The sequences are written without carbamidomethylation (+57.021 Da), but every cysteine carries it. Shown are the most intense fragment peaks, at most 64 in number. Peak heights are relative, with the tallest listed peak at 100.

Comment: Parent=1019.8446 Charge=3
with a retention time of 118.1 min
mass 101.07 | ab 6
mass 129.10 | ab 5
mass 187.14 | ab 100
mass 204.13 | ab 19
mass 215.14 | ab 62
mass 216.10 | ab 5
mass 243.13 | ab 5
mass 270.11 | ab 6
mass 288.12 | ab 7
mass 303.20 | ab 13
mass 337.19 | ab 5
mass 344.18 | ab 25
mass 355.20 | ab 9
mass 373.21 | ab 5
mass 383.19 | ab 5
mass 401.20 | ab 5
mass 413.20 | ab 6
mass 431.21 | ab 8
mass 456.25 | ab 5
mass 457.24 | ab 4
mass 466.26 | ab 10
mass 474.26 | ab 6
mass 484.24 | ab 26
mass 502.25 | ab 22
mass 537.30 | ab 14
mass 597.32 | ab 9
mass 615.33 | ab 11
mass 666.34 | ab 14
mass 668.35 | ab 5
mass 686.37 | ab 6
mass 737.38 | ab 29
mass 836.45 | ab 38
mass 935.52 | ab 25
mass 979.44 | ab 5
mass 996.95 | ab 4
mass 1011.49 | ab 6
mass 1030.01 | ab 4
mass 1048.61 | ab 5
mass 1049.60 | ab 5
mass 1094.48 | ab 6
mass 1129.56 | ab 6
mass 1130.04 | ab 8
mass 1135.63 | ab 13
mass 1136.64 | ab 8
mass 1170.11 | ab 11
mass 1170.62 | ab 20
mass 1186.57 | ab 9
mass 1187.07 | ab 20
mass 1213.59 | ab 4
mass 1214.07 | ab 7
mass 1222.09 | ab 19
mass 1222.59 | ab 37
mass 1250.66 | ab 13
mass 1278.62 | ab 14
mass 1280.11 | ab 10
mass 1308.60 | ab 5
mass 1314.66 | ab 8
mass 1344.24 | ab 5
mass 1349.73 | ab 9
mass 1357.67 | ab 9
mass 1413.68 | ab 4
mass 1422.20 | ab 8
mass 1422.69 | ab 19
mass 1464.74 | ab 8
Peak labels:
- y2, 204.13
- y3, 303.20
- y5, 537.30
- y6, 666.34
- y7, 737.38
- y8, 836.45
- y9, 935.52
- y10, 1048.61
- y11, 1135.63
- y12, 1250.66
- y13, 1349.73
- y14, 1464.74
- y21++, 1129.56
- y22++, 1186.57
- y23++, 1222.09
- y24++, 1278.62
- y26++, 1357.67
- y27++, 1422.20
- b2, 215.14
- b3, 344.18
- b4, 431.21
- b5, 502.25
- b6, 615.33
- b7, 686.37
- y1-H2O, 129.10
- y23-NH3++, 1213.59
- y27-NH3++, 1413.68
- b4-H2O, 413.20
- b5-H2O, 484.24
- b6-H2O, 597.32
- b7-H2O, 668.35
- b19-NH3++, 996.95
- a2, 187.14
- a5, 474.26
- internal LE, 243.13
- internal ESA-H2O, 270.11
- internal ESA, 288.12
- internal LESA, 401.20
- y22++ isotope, 1187.07
- y23++ isotope, 1222.59
- y27++ isotope, 1422.69
Peptide call: TLESAIANAENNHDLDVDSLVVAEAYVGK
Posterior probability: 0.99
Molecular formula: C131H209N35O49; Error: +5.9 ppm; Intensity explained: 80%; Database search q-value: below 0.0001; From protein: Large ribosomal subunit protein uL22 (rplV, Q1MID6); Protein positions: 62-90; Stretches of unproven order: T1-L2, A9-L15, A25-Y26, G28-K29

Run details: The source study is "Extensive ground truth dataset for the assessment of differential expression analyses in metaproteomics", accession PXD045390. The enzyme used for digestion was trypsin. Instrument: Orbitrap Exploris 480; fragmentation: HCD.